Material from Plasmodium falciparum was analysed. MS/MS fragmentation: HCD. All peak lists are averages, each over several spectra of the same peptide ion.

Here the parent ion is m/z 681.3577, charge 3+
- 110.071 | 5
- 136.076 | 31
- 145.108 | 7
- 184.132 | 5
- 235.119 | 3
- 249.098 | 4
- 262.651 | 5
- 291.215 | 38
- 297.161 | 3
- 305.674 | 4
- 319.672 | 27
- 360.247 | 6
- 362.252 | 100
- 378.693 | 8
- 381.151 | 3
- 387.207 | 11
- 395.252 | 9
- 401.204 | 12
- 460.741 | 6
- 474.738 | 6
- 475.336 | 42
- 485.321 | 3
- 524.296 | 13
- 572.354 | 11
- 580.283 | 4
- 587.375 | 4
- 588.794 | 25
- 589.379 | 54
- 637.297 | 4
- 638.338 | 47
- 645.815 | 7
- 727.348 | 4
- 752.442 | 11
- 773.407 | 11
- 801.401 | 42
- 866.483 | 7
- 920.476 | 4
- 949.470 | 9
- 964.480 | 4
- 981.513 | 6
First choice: [+144.1021]-IHENYFLDNYNIAK[+144.1021], 99%
Modifications: an iTRAQ 4-plex tag on the N-terminus and an iTRAQ 4-plex tag on K14; Formula: C89[13C]6H140N22[15N]2O26; Monoisotopic mass: 2041.0513 Da; Intensity explained: 88%; Order not shown by the fragments: I1-H2
Annotation:
* 110.07 = H immonium
* 136.08 = Y immonium
* 145.11 = whole tag
* 262.65 = b3++
* 291.22 = y1
* 319.67 = b4++
* 362.25 = y2
* 381.15 = int. HEN
* 395.25 = b2
* 401.20 = b5++
* 474.74 = b6++
* 475.34 = y3
* 524.30 = b3
* 572.35 = y4-NH3
* 580.28 = b8-NH3++
* 588.79 = b8++
* 589.38 = y4
* 637.30 = b9-NH3++
* 638.34 = b4
* 645.82 = b9++
* 727.35 = b10++
* 752.44 = y5
* 773.41 = a5
* 801.40 = b5
* 866.48 = y6
* 964.48 = y7-NH3
* 981.51 = y7